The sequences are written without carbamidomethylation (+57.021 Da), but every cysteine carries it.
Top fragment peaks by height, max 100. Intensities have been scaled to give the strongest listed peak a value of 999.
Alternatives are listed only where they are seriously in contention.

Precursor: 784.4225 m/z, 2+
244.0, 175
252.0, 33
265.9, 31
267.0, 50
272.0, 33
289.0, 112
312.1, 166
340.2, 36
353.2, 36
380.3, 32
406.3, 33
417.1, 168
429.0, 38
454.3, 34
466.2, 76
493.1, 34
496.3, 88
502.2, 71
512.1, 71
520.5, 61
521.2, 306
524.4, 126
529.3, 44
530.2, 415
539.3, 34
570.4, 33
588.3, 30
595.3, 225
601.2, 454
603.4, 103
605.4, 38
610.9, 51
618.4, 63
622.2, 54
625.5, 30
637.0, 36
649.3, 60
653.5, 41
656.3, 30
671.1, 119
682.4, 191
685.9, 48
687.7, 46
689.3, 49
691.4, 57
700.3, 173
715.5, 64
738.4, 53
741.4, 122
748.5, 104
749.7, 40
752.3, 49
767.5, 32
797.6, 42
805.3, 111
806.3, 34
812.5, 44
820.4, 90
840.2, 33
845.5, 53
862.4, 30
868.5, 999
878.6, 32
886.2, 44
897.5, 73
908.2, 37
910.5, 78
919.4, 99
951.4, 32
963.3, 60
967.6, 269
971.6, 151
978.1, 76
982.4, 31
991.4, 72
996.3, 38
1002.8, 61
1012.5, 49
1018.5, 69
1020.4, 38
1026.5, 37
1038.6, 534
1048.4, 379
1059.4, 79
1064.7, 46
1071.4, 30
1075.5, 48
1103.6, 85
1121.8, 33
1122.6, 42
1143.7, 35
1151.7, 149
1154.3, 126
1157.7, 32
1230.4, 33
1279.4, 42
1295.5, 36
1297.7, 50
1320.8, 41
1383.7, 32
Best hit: [Acetyl]-MDQIAVSVSALVHR
Conf.: confident, 99%
Modified residues: acetylation on the N-terminus
Monoisotopic mass: 1566.8188 Da
Precursor mass error: +7.4 ppm
Explained intensity: 45%
Cleavages seen: 10 of 13
Annotation:
312.1	y2
524.4	y4
595.3	y5
682.4	y6
868.5	y8
967.6	y9
1038.6	y10
1151.7	y11
289.0	b2
417.1	b3
530.2	b4
601.2	b5
700.3	b6
1157.7	b11
512.1	b4-H2O
1026.5	b10-H2O
502.2	a4

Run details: The sample was prepared from Leishmania donovani. Mid-log promastigotes lysed in SDS/urea buffer; S-Trap trypsin digestion or short-run SDS-PAGE in-gel digestion with trypsin or chymotrypsin; C18 desalting; nanoLC (180 min gradient, C18) on LTQ-Orbitrap Velos Pro, top-20 DDA with dynamic exclusion. Conditions of this sample: strain: HU3; material: promastigote cells; time: mid-logarithmic growth phase; medium: RPMI with 10% fetal bovine serum and hemin. enzyme=trypsin. Instrument of acquisition: LTQ Orbitrap Velos. MS2 resolution: low (0.5 m/z tolerance).